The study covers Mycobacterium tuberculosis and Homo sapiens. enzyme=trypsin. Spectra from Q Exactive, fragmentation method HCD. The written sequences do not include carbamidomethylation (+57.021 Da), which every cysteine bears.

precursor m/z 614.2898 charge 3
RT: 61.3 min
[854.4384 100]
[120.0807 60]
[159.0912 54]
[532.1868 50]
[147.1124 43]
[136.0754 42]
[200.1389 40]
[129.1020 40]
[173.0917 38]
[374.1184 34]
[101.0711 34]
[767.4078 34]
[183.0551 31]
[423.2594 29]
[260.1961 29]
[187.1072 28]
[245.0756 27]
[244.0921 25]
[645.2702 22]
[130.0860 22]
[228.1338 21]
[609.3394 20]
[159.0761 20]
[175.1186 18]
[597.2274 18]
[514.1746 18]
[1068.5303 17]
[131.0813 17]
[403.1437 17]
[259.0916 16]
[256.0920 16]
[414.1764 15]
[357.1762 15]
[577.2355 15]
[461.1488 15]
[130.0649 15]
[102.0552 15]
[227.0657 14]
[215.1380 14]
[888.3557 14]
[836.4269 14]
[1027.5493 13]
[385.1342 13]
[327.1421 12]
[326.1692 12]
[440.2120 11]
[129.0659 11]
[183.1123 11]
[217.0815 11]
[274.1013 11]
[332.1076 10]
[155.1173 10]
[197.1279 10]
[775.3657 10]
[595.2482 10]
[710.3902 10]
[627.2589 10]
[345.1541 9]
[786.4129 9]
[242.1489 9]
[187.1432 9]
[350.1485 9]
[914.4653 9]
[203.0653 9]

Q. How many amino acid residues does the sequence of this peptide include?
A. 16 residues long.

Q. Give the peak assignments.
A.
147.11 → y1
260.20 → y2
423.26 → y3
609.34 → y4
710.39 → y5
767.41 → y6
854.44 → y7
1068.53 → y9
159.08 → b2
274.10 → b3
403.14 → b4
532.19 → b5
645.27 → b6
888.36 → b8
129.10 → y1-H2O
130.09 → y1-NH3
836.43 → y7-H2O
256.09 → b3-H2O
385.13 → b4-H2O
514.17 → b5-H2O
627.26 → b6-H2O
131.08 → a2
187.11 → internal VS
203.07 → internal SD
217.08 → internal DE-CO
227.07 → internal DE-H2O
242.15 → internal IQ
244.09 → internal QD
245.08 → internal DE
259.09 → internal EE
327.14 → internal GTW-H2O
332.11 → internal SDE
345.15 → internal GTW
350.15 → internal WY
357.18 → internal IQD
374.12 → internal DEE
461.15 → internal SDEE
101.07 → imm(Q)
102.06 → imm(E)
136.08 → imm(Y)
159.09 → imm(W)

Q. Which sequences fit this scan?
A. ASDEEIQDVSGTWYLK
Posterior probability: 99%

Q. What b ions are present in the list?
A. b2, b3, b4, b5, b6 and b8.

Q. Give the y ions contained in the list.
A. y1, y2, y3, y4, y5, y6, y7 and y9.

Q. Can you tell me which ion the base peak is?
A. For m/z 854.4384, the assignment is y7: the last 7 residues (SGTWYLK), charge 1+.

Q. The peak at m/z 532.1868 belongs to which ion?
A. The ion b5 accounts for m/z 532.1868: the first 5 residues (ASDEE), charge 1+.